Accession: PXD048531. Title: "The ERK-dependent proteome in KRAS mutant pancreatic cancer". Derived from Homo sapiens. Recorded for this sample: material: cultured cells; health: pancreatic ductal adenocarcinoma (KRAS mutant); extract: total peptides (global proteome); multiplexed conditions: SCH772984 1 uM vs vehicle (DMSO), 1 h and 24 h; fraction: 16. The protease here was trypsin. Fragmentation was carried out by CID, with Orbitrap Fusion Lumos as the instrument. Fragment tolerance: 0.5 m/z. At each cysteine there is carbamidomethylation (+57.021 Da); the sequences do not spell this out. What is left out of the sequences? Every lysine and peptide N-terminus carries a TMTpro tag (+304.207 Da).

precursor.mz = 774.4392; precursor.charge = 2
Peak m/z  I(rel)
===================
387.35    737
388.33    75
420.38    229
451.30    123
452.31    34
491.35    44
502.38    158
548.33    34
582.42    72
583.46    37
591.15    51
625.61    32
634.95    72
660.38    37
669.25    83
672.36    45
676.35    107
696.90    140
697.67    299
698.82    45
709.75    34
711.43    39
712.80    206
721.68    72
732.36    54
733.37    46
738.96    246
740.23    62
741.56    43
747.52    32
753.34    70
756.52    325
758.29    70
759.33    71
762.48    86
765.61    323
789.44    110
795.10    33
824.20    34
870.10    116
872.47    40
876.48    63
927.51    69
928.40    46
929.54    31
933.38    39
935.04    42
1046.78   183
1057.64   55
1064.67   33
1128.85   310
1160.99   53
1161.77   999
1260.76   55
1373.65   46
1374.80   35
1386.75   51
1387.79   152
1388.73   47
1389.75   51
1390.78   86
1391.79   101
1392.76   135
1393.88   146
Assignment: DAGQISGLN(deam)VLR
Estimated confidence: 98%
Mods: deamidation on N9
Elemental formula: C60[13C]7H115N17[15N]2O22
Calculated mass: 1546.8640 Da
Error: -0.1 ppm
Matched intensity: 49%
Cleavages seen: 9 of 11
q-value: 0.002
Protein: Stress-70 protein, mitochondrial (HSPA9, P38646)
Residues: 207-218
Protein's organism: Homo sapiens
Observed mass: 1546.864 Da
Order taken from the database: G7-L8, L11-R12
Peak identities:
387.35  y3
502.38  y4
672.36  y6
872.47  y8
1057.64  y10
1128.85  y11
420.38  b1
491.35  b2
548.33  b3
676.35  b4
789.44  b5
876.48  b6
1046.78  b8
1161.77  b9
1260.76  b10
741.56  y7-18
765.61  prec-18^2
388.33  y3 iso1